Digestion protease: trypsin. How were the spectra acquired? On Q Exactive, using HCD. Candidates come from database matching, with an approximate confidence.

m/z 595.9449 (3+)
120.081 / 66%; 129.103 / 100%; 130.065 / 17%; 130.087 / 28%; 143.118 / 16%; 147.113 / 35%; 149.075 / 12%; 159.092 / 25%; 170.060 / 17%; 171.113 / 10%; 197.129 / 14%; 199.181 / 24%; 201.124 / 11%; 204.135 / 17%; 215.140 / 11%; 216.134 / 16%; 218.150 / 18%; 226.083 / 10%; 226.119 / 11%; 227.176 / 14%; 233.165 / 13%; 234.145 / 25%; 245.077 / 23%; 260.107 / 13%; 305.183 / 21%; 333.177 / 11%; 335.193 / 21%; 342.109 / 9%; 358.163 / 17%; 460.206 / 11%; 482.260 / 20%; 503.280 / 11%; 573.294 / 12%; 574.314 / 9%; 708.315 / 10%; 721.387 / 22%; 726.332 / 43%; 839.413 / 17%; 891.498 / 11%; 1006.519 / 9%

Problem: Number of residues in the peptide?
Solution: Length: 15 residues.

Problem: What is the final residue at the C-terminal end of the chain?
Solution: Residue: lysine (K).

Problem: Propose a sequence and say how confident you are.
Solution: SKDEIMNEIEDFTSK
Est. probability: 0.99

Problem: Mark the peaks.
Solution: y1-H2O at 129.103; F immonium at 120.081; y6 at 726.332; y1 at 147.113; y1-NH3 at 130.087; y2 at 234.145; y3-H2O(2+) at 159.092; int DE at 245.077; y3 at 335.193; y4 at 482.260; y7 at 839.413; int DEI at 358.163; b2 at 216.134; b5 at 573.294; b4 at 460.206; y6-H2O at 708.315

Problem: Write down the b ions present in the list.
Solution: b2, b4 and b5.

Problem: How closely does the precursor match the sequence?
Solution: The calculated m/z comes out at 595.9452, for an error of -0.5 ppm.

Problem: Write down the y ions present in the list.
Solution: y1, y2, y3, y4, y6 and y7.

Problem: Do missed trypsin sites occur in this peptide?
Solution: The count is 1, after K2.